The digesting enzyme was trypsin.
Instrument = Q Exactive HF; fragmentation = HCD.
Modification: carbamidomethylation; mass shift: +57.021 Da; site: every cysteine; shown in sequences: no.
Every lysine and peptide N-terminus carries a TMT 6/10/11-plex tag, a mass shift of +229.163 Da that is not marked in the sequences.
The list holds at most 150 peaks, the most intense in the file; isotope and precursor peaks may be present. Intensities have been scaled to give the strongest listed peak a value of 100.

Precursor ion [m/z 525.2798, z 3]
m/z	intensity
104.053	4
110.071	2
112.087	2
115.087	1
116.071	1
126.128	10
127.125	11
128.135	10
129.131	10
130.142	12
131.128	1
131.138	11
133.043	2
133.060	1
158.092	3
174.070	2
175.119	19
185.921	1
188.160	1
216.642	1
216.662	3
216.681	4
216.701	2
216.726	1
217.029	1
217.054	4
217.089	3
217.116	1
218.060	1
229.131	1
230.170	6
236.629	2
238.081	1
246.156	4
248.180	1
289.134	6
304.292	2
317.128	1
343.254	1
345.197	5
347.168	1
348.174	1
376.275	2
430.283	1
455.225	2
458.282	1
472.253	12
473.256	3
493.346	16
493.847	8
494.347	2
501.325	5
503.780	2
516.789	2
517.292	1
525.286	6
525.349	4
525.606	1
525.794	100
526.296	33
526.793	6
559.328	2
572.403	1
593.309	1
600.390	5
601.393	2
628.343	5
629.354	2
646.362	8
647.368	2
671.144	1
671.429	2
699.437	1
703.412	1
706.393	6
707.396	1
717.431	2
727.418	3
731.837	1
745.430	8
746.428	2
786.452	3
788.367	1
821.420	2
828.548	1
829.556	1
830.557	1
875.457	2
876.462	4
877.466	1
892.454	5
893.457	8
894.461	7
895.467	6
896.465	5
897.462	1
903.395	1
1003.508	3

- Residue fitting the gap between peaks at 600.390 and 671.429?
  The gap is 71.039, which matches alanine (A), residue mass 71.037.

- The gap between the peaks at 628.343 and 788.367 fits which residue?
  Peak-to-peak difference 160.024; matches cysteine (C) with carbamidomethylation, residue mass 160.031.

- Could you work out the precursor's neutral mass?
  Evaluating 3 × (m/z − 1.00728) gives 1572.818 Da.

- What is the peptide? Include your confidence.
  LGTVADCGVPEAR
Reliability: 0.99

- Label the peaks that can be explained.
  175.12 y1; 246.16 y2; 472.25 y4; 236.63 y4 2+; 628.34 y6; 788.37 y7; 903.40 y8; 343.25 b1; 501.33 b3; 600.39 b4; 671.43 b5; 786.45 b6; 1003.51 b8; 158.09 y1-NH3; 229.13 y2-NH3; 455.23 y4-NH3; 317.13 internal CGV; 112.09 Imm-R-NH3; 133.04 Imm-C(cam); 230.17 whole tag; 126.13 reporter ion; 127.13 reporter ion; 128.14 reporter ion; 129.13 reporter ion; 130.14 reporter ion; 131.14 reporter ion; 473.26 y4 isotope; 601.39 b4 isotope
Probably co-isolated: DLTSVMR (2+), giving 458.28 b2; 559.33 b3; 593.31 y5; 646.36 b4; 706.39 y6; 745.43 b5